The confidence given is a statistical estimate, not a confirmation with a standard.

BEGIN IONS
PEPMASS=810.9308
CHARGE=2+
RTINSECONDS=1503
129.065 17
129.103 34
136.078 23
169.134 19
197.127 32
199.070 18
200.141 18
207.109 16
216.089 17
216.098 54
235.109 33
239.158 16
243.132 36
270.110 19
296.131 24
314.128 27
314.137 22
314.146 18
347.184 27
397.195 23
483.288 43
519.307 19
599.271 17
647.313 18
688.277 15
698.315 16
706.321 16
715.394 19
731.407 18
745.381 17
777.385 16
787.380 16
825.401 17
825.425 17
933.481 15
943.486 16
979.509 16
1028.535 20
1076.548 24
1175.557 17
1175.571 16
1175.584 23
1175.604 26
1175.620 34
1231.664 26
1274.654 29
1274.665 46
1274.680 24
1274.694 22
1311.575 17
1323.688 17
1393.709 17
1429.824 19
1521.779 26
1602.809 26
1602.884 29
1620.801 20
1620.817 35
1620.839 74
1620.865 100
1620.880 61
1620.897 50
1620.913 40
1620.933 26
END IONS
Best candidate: VPTDFSSAKIEVSQL
Confidence: 99%
PTMs: none | Molecular formula: C72H117N17O25 | Theoretical neutral mass: 1619.8407 Da | Error: +3.9 ppm | Matched intensity: 22% | Cleavages seen: 8 of 14 | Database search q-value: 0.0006 | Protein match: Leukocyte surface antigen CD47 (CD47, Q08722) | Location: 77-91 | Protein's organism: Homo sapiens
Peak identities:
* 1323.688 = y12
* 1521.779 = y14
* 197.127 = b2
* 647.313 = b6
* 933.481 = b9
* 1175.604 = b11
* 1274.665 = b12
* 745.381 = b14 2+
* 243.132 = y2-NH3
* 1028.535 = b10-H2O
* 169.134 = a2
* 1620.865 = prec

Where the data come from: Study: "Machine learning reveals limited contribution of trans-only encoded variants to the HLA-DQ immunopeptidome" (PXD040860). organism=Homo sapiens. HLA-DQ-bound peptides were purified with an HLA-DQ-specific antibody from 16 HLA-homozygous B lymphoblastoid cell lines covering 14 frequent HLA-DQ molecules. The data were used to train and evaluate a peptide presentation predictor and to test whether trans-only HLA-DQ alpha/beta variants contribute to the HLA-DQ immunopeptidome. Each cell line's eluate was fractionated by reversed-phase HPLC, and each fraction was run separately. The sample: run type: fraction series; strain: IHW09090; material: HLA-homozygous B lymphoblastoid cells; medium: RPMI with 15% fetal bovine serum and sodium pyruvate; extract: HLA-DQ-bound peptides (SPVL3 antibody affinity eluate); fraction: RP-HPLC fraction 22. Was there a digestion step? No, the peptides were measured without protease treatment. MS used: TripleTOF 5600.